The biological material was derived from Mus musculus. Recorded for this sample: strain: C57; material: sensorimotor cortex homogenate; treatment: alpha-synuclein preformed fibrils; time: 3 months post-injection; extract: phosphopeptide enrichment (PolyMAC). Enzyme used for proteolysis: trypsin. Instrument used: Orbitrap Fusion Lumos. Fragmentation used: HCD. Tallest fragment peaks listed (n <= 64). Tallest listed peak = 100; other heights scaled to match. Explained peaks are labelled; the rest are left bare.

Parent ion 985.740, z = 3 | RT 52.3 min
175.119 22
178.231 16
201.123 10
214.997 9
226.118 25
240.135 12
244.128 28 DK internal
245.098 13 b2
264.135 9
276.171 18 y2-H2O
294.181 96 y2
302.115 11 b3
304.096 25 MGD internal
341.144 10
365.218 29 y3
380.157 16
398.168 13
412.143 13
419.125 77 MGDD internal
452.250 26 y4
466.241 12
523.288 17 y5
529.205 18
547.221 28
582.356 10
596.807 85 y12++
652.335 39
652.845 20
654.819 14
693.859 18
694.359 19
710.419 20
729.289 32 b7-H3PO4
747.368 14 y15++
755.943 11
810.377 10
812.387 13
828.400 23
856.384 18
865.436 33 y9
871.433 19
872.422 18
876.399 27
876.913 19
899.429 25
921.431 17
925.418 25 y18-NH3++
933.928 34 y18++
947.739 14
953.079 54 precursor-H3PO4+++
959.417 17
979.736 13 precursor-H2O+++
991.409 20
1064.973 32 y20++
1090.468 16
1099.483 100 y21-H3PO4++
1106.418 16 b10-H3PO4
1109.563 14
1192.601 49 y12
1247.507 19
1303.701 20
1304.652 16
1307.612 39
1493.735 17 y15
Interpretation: [+42.0106]-AMGDDKS[+79.9663]FDDEESVDGNRPSSAASAFK
Estimated confidence: near certain, 99%
Mods: acetylation on the N-terminus and phosphorylation on S7
Molecular formula: C118H180N33O52PS
Calculated mass: 2954.1913 Da
Backbone bonds with an ion: 11 of 26
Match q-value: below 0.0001
From protein: Isoform 3 of CLIP-associating protein 2 (Clasp2, Q8BRT1-6)
Protein positions: 2-28
Neutral mass: 2954.198 Da